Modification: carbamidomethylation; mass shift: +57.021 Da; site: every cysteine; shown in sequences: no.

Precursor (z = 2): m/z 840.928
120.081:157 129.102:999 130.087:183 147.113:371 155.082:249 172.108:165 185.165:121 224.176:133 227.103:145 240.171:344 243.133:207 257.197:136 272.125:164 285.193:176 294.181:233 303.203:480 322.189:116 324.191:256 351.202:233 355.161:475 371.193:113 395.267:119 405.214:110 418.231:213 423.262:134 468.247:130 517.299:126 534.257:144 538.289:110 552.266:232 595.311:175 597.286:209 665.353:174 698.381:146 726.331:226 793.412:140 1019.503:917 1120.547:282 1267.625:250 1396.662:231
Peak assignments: 147.113 y1+ +K | 294.181 y2+ +F | 552.266 y4+ +EE | 665.353 y5+ +I | 793.412 y6+ +Q | 1019.503 y8+ +PE | 1120.547 y9+ +T | 1267.625 y10+ +F | 1396.662 y11+ +E | 172.108 b1+ +[Carbamyl]-K | 285.193 b2+ +I | 129.102 y1-H2O+ | 130.087 y1-NH3+ | 405.214 y3-H2O+ | 534.257 y4-H2O+ | 257.197 a2+ | 227.103 internal PE | 243.133 internal IE | 355.161 internal PEQ | 371.193 internal EQI | 468.247 internal PEQI | 597.286 internal PEQIE | 726.331 internal PEQIEE | 120.081 imm(F)
Assignment: [Carbamyl]-KIEFTPEQIEEFK
Match confidence: 99%
Elemental formula: C77H117N17O25
Explained intensity: 67%
Source protein: Myosin light chain 3 (MYL3, P08590)
Residues: 43-55
Taxon: Homo sapiens
Observed mass: 1679.841 Da

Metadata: The sample originates from Homo sapiens. Sample details: clinical group: histologically normal; time: adult; material: heart; extract: basic reversed-phase peptide fractionation; method: basic reversed-phase fractionation, LTQ Orbitrap Elite; fraction: 14. Fragment ions were generated by HCD.